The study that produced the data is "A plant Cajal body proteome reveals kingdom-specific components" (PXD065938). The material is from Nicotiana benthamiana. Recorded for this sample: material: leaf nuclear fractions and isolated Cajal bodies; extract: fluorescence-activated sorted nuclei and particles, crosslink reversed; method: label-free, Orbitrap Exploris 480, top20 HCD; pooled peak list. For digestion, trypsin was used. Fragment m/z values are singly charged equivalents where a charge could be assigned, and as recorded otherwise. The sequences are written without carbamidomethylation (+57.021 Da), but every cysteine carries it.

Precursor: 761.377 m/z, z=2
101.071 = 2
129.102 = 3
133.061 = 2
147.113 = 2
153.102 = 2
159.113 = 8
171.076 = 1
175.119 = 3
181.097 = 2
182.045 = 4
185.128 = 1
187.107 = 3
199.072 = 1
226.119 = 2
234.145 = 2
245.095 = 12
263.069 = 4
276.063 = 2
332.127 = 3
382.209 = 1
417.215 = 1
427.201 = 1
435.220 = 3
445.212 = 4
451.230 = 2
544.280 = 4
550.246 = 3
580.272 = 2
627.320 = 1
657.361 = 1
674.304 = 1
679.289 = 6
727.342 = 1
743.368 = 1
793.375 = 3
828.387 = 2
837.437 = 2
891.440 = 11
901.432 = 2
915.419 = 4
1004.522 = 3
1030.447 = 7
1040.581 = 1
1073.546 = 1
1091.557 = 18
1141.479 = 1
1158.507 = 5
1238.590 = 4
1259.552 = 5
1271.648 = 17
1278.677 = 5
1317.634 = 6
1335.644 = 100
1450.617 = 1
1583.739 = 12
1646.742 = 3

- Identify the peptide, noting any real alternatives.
  1. SVPM[+15.9949]SLVLEDSNSK [very high, 99%]

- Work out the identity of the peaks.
  y1-H2O 129.102, y1 147.113, a2 159.113, b2 187.107, y2 234.145, int PM[+15.9949] 245.095, int PM[+15.9949]S 332.127, y4 435.220, int PM[+15.9949]SL 445.212, int PM[+15.9949]SLV 544.280, y5 550.246, int PM[+15.9949]SLVL 657.361, y6 679.289, y8 891.440, y9 1004.522, y10-H2O 1073.546, y10 1091.557, y11 1238.590, y12-CH4SO 1271.648, y12-H2O 1317.634, y12 1335.644

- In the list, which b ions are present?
  b2.

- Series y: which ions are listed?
  y1, y2, y4, y5, y6, y8, y9, y10, y11 and y12.

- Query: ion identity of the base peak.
  mz=1335.644; ion=y12; description=the last 12 residues (PMSLVLEDSNSK), charge 1+

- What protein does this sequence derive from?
  SNU114 homolog (LOC104242211, A0A1U7Y0V7, Nicotiana sylvestris), residues 194 to 207; number of other genes with the same peptide: 1.